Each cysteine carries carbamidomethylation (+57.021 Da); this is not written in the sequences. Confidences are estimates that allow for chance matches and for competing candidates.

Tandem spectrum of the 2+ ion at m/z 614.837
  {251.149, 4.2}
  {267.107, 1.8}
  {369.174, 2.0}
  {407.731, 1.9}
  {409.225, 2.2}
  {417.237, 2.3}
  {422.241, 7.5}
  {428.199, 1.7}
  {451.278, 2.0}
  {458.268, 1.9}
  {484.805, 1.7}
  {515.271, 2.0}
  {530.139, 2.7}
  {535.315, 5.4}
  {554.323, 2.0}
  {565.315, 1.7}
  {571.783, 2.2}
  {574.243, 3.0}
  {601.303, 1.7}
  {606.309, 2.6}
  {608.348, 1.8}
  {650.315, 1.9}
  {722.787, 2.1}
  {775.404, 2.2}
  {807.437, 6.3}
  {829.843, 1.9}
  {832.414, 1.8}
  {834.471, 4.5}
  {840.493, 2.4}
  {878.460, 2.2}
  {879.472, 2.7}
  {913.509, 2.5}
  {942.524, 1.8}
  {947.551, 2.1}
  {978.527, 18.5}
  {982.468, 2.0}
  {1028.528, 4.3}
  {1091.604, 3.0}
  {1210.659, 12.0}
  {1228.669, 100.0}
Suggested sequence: HLSGGILEAFGK
Confidence in the match: confident
Alternatives: none found
Cleavages seen: 6 of 11
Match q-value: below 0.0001
Observed mass: 1227.659 Da
Peak identities: {"y4": 422.24, "y8": 834.47, "y10": 978.53, "y11": 1091.60, "b2": 251.15, "b6": 565.32, "b8": 807.44, "b9": 878.46, "y8-NH3 2+": 409.23, "parent": 1228.67}

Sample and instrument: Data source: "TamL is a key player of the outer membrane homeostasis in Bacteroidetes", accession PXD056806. The sample was taken from Flavobacterium johnsoniae. Sample details: medium: CYE medium. The enzyme used for digestion was trypsin. Analysis was carried out on timsTOF Pro.